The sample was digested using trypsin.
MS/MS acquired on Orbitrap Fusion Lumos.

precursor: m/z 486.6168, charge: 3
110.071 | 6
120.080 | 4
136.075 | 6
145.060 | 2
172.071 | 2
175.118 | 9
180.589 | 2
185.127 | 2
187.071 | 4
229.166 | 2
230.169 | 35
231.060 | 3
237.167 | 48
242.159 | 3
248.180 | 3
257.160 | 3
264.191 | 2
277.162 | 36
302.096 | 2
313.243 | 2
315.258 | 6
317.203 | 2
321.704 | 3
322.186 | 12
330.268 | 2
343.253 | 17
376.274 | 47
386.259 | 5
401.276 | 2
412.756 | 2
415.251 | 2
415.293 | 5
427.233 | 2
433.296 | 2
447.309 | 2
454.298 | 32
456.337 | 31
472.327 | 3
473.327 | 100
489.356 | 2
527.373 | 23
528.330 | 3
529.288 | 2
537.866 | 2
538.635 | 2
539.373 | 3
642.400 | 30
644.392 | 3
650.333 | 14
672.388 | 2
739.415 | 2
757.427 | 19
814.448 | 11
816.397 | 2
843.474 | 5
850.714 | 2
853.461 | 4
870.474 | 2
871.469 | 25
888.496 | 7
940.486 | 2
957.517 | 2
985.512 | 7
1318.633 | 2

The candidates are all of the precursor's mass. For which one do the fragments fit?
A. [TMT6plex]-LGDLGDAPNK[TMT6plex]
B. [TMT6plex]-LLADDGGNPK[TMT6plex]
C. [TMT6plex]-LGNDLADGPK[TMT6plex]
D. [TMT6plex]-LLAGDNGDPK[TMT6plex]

B - [TMT6plex]-LLADDGGNPK[TMT6plex].

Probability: 99%
Annotated peaks: [(473.327, "y(2)"), (237.167, "y(2)²⁺"), (376.274, "y(1)"), (230.169, "tag ion"), (456.337, "b(2)"), (642.400, "b(4)"), (871.469, "b(7)"), (527.373, "b(3)"), (757.427, "b(5)"), (343.253, "b(1)"), (814.448, "b(6)"), (985.512, "b(8)"), (315.258, "a(1)"), (843.474, "a(7)"), (853.461, "b(7)-H2O"), (187.071, "internal-AD"), (644.392, "y(4)"), (231.060, "internal-DD"), (957.517, "a(8)"), (302.096, "internal-ADD"), (739.415, "b(5)-H2O"), (172.071, "internal-GN"), (185.127, "internal-LA")]